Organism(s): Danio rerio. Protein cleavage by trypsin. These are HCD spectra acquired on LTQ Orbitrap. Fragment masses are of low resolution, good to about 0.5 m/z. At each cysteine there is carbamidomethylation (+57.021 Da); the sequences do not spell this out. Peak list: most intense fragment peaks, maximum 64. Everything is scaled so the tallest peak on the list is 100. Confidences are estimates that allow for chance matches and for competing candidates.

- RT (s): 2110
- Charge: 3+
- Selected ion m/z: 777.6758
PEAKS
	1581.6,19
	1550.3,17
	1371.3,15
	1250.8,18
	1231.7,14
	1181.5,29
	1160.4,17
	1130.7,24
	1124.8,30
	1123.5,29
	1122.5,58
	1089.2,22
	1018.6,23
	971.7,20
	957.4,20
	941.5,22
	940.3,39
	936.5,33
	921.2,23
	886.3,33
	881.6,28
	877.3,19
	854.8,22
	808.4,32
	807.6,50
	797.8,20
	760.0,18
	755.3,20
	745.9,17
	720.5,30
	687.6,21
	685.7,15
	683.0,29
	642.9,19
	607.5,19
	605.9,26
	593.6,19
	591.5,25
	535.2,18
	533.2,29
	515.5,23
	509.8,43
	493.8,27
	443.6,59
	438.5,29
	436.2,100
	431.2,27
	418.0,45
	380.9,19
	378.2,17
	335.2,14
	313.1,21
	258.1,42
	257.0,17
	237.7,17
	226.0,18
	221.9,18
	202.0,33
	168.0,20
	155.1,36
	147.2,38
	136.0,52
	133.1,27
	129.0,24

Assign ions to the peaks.
y1 +K: 147.2
y3 +CE: 436.2
y4 +V: 535.2
y6 +NA: 720.5
y7 +S: 807.6
y8 +E: 936.5
y9++ +E: 533.2
y10 +G: 1122.5
y18++: 1089.2
b1 +(+26)-K: 155.1
b3++ +YR: 237.7
b7++: 443.6
immonium Y: 136.0
y7 13C: 808.4
y10 13C: 1123.5

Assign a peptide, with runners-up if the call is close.
(+26)-KYRNPSNCYGEESNAVCEK
Match confidence: high

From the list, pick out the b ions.
b1, b3 and b7.

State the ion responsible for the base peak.
It is y3 at m/z 436.2: the last 3 residues (CEK), charge 1+.